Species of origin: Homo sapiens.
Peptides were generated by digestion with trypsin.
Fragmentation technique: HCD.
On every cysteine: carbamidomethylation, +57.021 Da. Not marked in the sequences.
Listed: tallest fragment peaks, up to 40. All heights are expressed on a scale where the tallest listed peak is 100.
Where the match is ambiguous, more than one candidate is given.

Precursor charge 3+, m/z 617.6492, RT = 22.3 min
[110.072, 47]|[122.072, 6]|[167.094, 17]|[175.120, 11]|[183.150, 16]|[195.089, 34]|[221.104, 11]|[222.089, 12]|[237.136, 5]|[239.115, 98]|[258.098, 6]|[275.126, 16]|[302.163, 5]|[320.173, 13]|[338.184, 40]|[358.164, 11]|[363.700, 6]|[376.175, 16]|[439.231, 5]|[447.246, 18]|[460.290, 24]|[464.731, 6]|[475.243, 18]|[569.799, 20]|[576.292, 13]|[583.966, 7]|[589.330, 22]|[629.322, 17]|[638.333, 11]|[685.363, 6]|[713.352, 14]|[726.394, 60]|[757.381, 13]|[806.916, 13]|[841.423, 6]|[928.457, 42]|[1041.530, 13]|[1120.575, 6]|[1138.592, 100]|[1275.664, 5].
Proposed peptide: THVTHHPLSDHEATLR (0.50) / THVTHHPISDHEATLR (0.50)
The I/L forms fit the peaks equally well.
Observed mass: 1849.926 Da
Fragment annotation (top candidate): 110.07 = immonium H, 175.12 = y1, 221.10 = b2-H2O, 237.14 = internal-HV, 239.12 = b2, 275.13 = internal-HH, 320.17 = b3-H2O, 338.18 = b3, 358.16 = internal-THH-H2O, 363.70 = y6++, 376.18 = internal-THH, 439.23 = b4, 460.29 = y4, 464.73 = y8++, 475.24 = internal-HVTH, 569.80 = y10++, 576.29 = b5, 583.97 = y15+++, 589.33 = y5, 629.32 = y11-H2O++, 638.33 = y11++, 713.35 = b6, 726.39 = y6, 757.38 = y13++, 806.92 = y14++, 841.42 = y7, 928.46 = y8, 1041.53 = y9, 1120.58 = y10-H2O, 1138.59 = y10